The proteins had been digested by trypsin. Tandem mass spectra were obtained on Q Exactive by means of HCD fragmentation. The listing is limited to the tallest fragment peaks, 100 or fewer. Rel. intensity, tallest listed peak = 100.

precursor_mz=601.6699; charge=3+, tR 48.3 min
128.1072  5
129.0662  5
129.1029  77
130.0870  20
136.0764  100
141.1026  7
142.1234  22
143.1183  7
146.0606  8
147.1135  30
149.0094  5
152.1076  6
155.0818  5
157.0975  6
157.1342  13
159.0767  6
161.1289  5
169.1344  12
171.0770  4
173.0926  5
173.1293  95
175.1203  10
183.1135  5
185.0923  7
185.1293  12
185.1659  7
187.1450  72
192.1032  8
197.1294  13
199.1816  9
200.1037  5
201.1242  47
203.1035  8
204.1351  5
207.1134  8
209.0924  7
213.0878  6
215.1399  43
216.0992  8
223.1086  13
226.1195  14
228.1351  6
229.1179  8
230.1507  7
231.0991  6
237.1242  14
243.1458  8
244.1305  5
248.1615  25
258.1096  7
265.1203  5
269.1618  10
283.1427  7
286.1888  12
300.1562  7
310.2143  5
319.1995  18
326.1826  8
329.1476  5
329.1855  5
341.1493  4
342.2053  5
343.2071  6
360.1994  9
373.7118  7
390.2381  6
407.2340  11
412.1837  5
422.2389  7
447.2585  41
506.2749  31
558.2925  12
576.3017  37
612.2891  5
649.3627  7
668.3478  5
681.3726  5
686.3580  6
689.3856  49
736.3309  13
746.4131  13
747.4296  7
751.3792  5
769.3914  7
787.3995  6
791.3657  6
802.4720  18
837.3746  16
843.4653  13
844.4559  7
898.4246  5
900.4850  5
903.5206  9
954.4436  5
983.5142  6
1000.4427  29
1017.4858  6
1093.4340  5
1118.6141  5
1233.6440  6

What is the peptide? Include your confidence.
ITINKDNTTIIEGAATK [99%]

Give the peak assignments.
y1-H2O	129.10
a2	187.15
y7	689.39
b2	215.14
y5	447.26
y6	576.30
y1	147.11
y2	248.16
y1-NH3	130.09
y8	802.47
y3	319.20
int AAT-H2O	226.12
b2-H2O	197.13
y6-H2O	558.29
y9	903.52
y2-H2O	230.15
int EGA	258.11
int IEG	300.16
y4	390.24
b9-H2O	983.51
y12	1233.64
y13++	681.37
b3-H2O	310.21
int EGAA	329.15
int AAT	244.13
int GAA	200.10
b8	900.49
y11	1118.61
int TIN	329.19

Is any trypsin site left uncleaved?
1 missed, following K5.

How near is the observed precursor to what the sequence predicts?
A theoretical m/z of 601.6668 puts the error at +5.2 ppm.

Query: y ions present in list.
y1, y2, y3, y4, y5, y6, y7, y8, y9, y11, y12 and y13.